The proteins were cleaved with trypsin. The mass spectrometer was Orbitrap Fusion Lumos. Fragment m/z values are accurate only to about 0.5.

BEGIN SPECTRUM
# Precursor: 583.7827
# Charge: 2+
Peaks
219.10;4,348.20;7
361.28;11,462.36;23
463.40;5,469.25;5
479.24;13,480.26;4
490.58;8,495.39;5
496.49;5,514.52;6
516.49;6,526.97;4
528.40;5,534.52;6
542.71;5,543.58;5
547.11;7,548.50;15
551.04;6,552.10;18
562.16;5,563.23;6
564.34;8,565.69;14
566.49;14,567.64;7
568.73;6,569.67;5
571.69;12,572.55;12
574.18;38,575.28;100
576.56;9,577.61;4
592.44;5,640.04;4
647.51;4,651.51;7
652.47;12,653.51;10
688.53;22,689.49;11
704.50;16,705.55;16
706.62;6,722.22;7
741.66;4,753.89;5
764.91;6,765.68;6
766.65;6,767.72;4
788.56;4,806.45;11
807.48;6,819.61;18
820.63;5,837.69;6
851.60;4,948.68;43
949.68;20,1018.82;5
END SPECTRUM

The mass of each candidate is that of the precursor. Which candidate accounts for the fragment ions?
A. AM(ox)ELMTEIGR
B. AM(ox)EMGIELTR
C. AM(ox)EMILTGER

Option C. Ion types: b and y; matched: 8 for A, 7 for B and 13 for C.

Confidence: very high
Fragment annotation: 361.28 -> y3+ | 462.36 -> y4+ | 688.53 -> y6+ | 819.61 -> y7+ | 948.68 -> y8+ | 548.50 -> y9++ | 219.10 -> b2+ | 348.20 -> b3+ | 479.24 -> b4+ | 592.44 -> b5+ | 705.55 -> b6+ | 806.45 -> b7+ | 788.56 -> b7-H2O+ | 564.34 -> a5+ | 463.40 -> y4+ isotope | 480.26 -> b4+ isotope | 689.49 -> y6+ isotope | 706.62 -> b6+ isotope | 807.48 -> b7+ isotope | 820.63 -> y7+ isotope | 949.68 -> y8+ isotope